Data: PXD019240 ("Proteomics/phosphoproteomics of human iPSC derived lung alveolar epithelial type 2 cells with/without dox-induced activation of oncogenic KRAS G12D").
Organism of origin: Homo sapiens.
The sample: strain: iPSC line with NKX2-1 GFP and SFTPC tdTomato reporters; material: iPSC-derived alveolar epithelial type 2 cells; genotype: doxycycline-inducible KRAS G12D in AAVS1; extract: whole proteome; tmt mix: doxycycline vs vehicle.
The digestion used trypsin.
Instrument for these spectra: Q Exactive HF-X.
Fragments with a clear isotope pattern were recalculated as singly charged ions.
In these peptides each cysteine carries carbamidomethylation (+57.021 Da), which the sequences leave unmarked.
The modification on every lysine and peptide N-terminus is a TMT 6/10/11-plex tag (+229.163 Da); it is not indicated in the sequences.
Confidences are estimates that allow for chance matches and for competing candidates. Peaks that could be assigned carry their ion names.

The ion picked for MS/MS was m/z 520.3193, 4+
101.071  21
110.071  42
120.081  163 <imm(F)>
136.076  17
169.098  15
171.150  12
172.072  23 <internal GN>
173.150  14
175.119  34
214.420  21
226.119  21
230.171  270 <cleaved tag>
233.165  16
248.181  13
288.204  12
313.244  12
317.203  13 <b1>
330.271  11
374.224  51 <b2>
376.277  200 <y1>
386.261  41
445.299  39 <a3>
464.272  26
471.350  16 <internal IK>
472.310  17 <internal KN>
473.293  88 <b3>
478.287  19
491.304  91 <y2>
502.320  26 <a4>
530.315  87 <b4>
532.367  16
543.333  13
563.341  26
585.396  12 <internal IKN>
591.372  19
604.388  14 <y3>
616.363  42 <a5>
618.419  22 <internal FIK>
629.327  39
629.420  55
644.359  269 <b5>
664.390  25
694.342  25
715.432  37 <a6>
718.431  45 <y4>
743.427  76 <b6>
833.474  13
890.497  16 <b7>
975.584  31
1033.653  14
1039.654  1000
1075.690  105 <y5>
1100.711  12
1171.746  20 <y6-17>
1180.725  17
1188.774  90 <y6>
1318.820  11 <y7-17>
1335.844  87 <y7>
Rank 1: SGVGNVFIKNLDK (99%)
Bonds covered: 12 of 12 | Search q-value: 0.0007 | Protein's organism: Homo sapiens | Observed mass: 2077.248 Da